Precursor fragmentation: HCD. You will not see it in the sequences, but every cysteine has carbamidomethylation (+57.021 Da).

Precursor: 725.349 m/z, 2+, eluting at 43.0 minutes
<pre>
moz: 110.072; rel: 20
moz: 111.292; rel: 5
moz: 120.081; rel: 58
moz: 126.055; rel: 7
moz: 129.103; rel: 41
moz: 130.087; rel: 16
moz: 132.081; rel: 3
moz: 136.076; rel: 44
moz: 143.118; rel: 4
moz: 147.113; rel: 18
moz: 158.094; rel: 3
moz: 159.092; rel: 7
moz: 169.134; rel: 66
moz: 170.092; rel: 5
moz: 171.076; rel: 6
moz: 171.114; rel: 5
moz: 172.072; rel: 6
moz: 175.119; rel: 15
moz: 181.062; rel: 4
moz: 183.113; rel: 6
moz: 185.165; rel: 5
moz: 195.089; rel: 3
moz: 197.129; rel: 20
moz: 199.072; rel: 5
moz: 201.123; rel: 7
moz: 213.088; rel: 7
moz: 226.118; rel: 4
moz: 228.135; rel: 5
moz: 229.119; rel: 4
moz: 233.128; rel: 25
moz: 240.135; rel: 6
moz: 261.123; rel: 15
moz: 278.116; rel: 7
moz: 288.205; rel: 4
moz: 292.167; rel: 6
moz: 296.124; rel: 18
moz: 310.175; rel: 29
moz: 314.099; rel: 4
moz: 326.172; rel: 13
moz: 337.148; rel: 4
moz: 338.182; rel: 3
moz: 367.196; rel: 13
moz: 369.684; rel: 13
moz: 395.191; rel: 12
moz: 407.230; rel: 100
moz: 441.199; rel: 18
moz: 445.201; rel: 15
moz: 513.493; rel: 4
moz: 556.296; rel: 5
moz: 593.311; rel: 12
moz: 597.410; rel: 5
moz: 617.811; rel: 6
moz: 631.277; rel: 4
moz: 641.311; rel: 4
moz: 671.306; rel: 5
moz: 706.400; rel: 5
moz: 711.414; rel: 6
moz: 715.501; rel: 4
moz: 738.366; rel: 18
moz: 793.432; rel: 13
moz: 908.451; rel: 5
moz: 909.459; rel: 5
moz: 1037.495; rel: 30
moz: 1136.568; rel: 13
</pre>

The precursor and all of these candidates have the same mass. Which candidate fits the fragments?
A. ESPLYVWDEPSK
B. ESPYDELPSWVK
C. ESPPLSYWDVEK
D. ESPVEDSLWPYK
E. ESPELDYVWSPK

Answer: D
Count the b and y ions that match: 2 for A, 2 for B, 2 for C, 9 for D and 2 for E.

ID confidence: high, 99%
Identified fragments:
y1-H2O+	129.103
y1-NH3+	130.087
Imm-Y	136.076
y1+	147.113
Imm-W	159.092
b2-H2O+	199.072
y2-H2O+	292.167
b3-H2O+	296.124
y2+	310.175
int PVE	326.172
b4-H2O+	395.191
y3+	407.230
int PVED	441.199
y4+	593.311
int PVEDSL	641.311
y5+	706.400
y6+	793.432
y7+	908.451
y7+ isotope	909.459
y8+	1037.495
y9+	1136.568